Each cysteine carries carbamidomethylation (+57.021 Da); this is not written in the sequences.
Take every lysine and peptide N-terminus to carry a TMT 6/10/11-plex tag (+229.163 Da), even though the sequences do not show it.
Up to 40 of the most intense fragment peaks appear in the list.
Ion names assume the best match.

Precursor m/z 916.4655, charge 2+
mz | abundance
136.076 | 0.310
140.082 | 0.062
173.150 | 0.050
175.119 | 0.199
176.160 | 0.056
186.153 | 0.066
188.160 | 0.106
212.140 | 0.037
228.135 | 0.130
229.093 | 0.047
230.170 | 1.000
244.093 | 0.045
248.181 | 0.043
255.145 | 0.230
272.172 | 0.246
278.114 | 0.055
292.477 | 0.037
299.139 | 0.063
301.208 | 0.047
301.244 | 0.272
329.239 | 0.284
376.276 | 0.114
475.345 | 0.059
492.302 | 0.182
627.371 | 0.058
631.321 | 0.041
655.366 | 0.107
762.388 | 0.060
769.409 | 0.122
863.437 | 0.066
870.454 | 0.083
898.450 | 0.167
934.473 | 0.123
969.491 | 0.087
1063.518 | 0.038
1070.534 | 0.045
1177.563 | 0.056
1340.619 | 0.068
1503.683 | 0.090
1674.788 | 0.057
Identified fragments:
- y1 +R, 175.119
- y2 +P, 272.172
- y7, 762.388
- y8 +T, 863.437
- y9 +A, 934.473
- y10 +E, 1063.518
- y11 +N, 1177.563
- y12 +Y, 1340.619
- y13 +Y, 1503.683
- b1 +V, 329.239
- b2 +Y, 492.302
- b3 +Y, 655.366
- b4 +N, 769.409
- b5 +E, 898.450
- b6 +A, 969.491
- b7 +T, 1070.534
- y2-NH3, 255.145
- y5-NH3, 631.321
- a1, 301.244
- a3, 627.371
- a5, 870.454
- int(GGN), 229.093
- int(NE), 244.093
- int(YN), 278.114
- imm Y, 136.076
- cleaved tag, 230.170
Best hit: VYYNEATGGNYVPR
Confidence: almost certain
Chemical formula: C80[13C]4H123N20[15N]O25 | Calculated monoisotopic mass: 1830.9104 Da | Precursor error: +3.3 ppm | Intensity explained: 81% | Bonds covered: 9 of 13 | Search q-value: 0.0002 | Protein: Tubulin beta-4A chain (Tubb4a, Q9D6F9) | Position in protein: 49-62 | Observed mass: 1830.916 Da | Specificity: one end was not made by the enzyme | Residues whose order the peaks leave open: G8-V12

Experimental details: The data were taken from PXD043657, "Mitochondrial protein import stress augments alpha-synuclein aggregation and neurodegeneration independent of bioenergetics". This one is from Mus musculus. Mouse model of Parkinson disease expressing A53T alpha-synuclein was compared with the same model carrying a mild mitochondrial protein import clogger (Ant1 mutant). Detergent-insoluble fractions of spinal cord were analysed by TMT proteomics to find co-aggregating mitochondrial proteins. Recorded for this sample: material: spinal cord, Triton X-100 insoluble fraction; extract: 0.5% Triton X-100 insoluble fraction. Digestion of the proteins employed trypsin. What were the spectra measured on? Orbitrap Fusion Lumos.